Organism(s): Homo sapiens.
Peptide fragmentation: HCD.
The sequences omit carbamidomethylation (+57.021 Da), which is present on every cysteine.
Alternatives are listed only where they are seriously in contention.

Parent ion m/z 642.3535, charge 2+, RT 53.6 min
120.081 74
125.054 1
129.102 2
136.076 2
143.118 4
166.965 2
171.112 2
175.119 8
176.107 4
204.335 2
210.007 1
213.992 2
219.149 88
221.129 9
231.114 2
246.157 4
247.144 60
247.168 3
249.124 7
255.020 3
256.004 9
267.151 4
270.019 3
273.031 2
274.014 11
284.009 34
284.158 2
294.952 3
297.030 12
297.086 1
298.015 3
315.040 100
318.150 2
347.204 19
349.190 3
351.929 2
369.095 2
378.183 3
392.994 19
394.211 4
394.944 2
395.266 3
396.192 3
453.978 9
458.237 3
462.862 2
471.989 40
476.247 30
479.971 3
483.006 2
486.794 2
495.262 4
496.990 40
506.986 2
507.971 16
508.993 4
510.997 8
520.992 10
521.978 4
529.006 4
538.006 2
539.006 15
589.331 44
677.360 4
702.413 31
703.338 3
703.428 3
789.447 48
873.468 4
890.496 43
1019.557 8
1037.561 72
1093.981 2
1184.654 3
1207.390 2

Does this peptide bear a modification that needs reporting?
Negative.

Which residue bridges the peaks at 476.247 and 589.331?
The interval measures 113.084 and matches leucine or isoleucine (L/I), residue mass 113.084.

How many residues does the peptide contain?
The peptide has 11 residues.

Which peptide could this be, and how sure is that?
- VFFTSLLETAR (confidence 99%)

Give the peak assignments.
120.08 is F immonium, 175.12 is y1, 219.15 is a2, 221.13 is internal FT-CO, 231.11 is internal FT-H2O, 246.16 is y2, 247.14 is b2, 249.12 is internal FT, 347.20 is y3, 378.18 is internal FFT-H2O, 394.21 is b3, 396.19 is internal FFT, 458.24 is y4-H2O, 476.25 is y4, 495.26 is b4, 589.33 is y5, 702.41 is y6, 789.45 is y7, 873.47 is y8-NH3, 890.50 is y8, 1019.56 is y9-H2O, 1037.56 is y9

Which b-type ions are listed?
b2, b3 and b4.

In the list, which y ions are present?
y1, y2, y3, y4, y5, y6, y7, y8 and y9.

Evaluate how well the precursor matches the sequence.
Expected m/z 642.3533; deviation +0.2 ppm.

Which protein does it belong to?
Exocyst complex component 8 (EXOC8, Q8IYI6), residues 462 to 472.